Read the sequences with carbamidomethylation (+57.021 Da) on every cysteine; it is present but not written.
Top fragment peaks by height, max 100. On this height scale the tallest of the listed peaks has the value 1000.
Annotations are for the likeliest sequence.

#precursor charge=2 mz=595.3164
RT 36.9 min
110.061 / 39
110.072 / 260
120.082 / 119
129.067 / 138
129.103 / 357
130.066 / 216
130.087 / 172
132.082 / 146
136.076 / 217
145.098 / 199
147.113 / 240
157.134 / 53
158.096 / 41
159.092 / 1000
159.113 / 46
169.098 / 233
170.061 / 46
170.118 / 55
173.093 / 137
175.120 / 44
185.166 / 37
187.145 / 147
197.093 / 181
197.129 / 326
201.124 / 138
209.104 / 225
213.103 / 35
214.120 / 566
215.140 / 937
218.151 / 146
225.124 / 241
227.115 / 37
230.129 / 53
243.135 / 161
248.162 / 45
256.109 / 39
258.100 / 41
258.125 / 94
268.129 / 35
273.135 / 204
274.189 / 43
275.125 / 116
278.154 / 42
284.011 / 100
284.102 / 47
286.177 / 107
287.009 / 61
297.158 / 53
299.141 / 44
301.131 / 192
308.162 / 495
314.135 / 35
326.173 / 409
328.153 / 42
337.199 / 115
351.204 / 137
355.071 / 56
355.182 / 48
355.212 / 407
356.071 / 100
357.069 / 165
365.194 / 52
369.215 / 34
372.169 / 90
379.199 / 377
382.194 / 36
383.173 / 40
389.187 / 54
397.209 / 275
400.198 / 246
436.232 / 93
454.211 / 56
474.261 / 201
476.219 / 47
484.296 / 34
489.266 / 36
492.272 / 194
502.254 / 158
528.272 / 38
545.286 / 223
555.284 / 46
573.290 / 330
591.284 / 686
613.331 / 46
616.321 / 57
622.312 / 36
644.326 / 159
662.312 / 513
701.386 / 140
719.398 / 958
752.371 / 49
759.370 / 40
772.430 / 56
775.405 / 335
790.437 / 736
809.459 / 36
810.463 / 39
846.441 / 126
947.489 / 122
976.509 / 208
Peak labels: 147.113 y1, 218.151 y2, 355.212 y3, 492.272 y4, 719.398 y7, 790.437 y8, 976.509 y9, 214.120 b2, 400.198 b3, 129.103 y1-H2O, 130.087 y1-NH3, 201.124 y2-NH3, 337.199 y3-H2O, 474.261 y4-H2O, 197.093 b2-NH3, 382.194 b3-H2O, 383.173 b3-NH3, 454.211 b4-NH3, 365.194 int GGLH, 372.169 int NWA, 110.072 imm. H, 159.092 imm. W
Leading candidate: VNWAGGLHHAK
Est. probability: 0.99
Modified residues: none; Theoretical neutral mass: 1188.6152 Da; Precursor mass error: +2.5 ppm; Observed mass: 1188.618 Da; Residues whose order the peaks leave open: V1-N2, G5-L7

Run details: Material from Homo sapiens was analysed. Dissociation method: HCD.